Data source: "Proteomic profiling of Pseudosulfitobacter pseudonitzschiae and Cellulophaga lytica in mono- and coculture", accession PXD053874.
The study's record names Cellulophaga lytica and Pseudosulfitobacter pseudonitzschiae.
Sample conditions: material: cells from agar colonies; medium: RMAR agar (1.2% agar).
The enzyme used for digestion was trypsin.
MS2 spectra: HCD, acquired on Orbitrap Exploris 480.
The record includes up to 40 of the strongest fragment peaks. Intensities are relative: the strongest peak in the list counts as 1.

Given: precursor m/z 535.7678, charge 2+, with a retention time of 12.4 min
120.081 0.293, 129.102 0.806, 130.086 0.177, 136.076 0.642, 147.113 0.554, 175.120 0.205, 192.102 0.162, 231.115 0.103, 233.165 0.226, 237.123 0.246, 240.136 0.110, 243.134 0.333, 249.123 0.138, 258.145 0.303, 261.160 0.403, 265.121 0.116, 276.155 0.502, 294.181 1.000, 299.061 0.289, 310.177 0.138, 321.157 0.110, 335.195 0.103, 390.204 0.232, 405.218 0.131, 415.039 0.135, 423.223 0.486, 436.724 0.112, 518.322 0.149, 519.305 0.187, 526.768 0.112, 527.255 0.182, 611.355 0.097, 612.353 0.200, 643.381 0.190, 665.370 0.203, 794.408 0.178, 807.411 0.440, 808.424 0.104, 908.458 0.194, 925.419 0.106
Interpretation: EFEGYAAKR
Estimated probability: 90%
Formula: C48H71N13O15
Theoretical neutral mass: 1069.5193 Da
Precursor mass error: +1.7 ppm
Share of listed intensity explained: 19%
Backbone bonds with an ion: 3 of 8
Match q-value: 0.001
Protein: Arylsulfatase (Celly_0410, F0RIB9)
Position in protein: 448-456
Stretches of unproven order: E1-F2, G4-K8
Fragment annotation:
| m/z | ion |
|---|---|
| 120.081 | immonium F |
| 136.076 | immonium Y |
| 175.120 | y1 |
| 249.123 | a2 |
| 526.768 | p-H2O^2 |
| 527.255 | p-NH3^2 |
| 665.370 | y6 |
| 794.408 | y7 |